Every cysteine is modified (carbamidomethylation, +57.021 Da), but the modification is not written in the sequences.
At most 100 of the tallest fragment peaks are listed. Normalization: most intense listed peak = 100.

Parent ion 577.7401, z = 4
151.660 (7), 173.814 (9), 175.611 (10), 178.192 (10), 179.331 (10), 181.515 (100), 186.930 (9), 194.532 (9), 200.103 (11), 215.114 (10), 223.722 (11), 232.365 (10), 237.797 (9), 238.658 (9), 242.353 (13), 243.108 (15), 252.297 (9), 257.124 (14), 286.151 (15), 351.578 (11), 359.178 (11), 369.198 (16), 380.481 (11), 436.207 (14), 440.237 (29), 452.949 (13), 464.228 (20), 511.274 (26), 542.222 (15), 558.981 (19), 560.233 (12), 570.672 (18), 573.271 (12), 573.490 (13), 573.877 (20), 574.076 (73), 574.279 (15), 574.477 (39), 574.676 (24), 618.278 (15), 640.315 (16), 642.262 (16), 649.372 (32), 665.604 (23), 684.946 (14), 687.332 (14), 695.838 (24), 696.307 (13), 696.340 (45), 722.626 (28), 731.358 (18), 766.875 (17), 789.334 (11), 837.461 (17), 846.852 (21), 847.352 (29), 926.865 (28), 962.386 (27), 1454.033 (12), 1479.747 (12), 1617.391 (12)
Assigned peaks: y3 369.198, y4 440.237, y5 511.274, y6 640.315, y14++ 696.307, y16++ 789.334, y17++ 846.852, y18++ 926.865, y19++ 962.386, y20+++ 665.604, y23+++ 722.626, y23++++ 542.222, b3 200.103, b4 257.124, AGGG internal 243.108, y17++ M+1 847.352
Possible identities:
  AAGGGAACDGEGDGHDAAQEAAGHR - 99%
Monoisotopic mass: 2306.9319 Da; Error: -0.3 ppm; Matched intensity: 28%; Backbone bonds with an ion: 13 of 24; Protein: Uncharacterized protein (CHLRE_06g283500v5, A0A2K3DPT2); Taxon: Chlamydomonas reinhardtii; Neutral mass: 2306.931 Da; Stretches of unproven order: G10-E11, G12-Q19, G23-R25

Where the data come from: Species of origin: Chlamydomonas reinhardtii. Experimental condition: strain: CC-4422 (dhc1b-3, mt+); genotype: dhc1b-3 temperature-sensitive dynein-2 heavy chain mutant; material: cilia; treatment: 34 °C for 10 hours, in situ DSSO cross-linking; medium: Tris-acetate-phosphate (TAP); extract: DSSO cross-linked peptides, size exclusion chromatography fraction; fraction: SEC C4. Peptides were produced with trypsin as the protease. Acquisition instrument: Orbitrap Eclipse.